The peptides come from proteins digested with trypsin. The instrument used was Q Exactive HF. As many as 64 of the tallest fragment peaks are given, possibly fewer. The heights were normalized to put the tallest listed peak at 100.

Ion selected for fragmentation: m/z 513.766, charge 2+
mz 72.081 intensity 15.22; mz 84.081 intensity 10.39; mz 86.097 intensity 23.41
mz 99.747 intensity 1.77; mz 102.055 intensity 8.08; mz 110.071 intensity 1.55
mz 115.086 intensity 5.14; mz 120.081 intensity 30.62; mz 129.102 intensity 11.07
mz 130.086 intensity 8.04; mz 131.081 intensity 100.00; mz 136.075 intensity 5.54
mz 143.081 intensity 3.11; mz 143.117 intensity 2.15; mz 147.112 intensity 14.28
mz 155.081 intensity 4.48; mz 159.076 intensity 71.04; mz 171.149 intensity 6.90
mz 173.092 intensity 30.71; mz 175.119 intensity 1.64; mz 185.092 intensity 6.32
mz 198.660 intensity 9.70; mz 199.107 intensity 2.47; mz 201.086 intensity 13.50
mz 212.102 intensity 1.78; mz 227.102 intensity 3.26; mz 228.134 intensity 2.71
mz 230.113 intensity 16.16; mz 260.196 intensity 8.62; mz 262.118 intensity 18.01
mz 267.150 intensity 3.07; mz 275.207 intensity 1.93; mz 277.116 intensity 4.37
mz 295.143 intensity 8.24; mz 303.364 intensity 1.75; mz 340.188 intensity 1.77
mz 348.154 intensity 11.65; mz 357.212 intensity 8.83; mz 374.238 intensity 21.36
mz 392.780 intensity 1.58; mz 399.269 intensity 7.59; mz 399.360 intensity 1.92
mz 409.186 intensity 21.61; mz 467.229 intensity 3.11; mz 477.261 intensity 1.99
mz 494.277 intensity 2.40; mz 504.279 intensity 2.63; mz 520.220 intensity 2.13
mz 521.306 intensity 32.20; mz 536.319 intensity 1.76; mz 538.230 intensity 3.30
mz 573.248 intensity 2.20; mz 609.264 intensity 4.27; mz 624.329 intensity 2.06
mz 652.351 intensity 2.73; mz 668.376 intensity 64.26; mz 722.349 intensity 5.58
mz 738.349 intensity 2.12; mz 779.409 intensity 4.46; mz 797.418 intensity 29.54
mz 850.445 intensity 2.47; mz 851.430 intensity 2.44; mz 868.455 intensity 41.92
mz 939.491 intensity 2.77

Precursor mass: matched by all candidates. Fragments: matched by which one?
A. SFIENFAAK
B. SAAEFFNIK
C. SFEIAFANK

B. The b and y ion matches total 3 for A, 10 for B and 2 for C.

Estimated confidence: 99%
Annotation: {"147.112": "y1", "260.196": "y2", "374.238": "y3", "521.306": "y4", "668.376": "y5", "797.418": "y6", "868.455": "y7", "939.491": "y8", "159.076": "b2", "230.113": "b3", "129.102": "y1-H2O", "130.086": "y1-NH3", "357.212": "y3-NH3", "504.279": "y4-NH3", "779.409": "y6-H2O", "850.445": "y7-H2O", "851.430": "y7-NH3", "212.102": "b3-H2O", "131.081": "a2", "115.086": "int(AA-CO)", "143.081": "int(AA)", "173.092": "int(AE-CO)", "201.086": "int(AE)", "228.134": "int(NI)", "262.118": "int(FN)", "267.150": "int(FF-CO)", "277.116": "int(EF)", "295.143": "int(FF)", "348.154": "int(AEF)", "409.186": "int(FFN)", "538.230": "int(EFFN)", "84.081": "Imm-K-NH3", "86.097": "Imm-L/I", "102.055": "Imm-E", "120.081": "Imm-F"}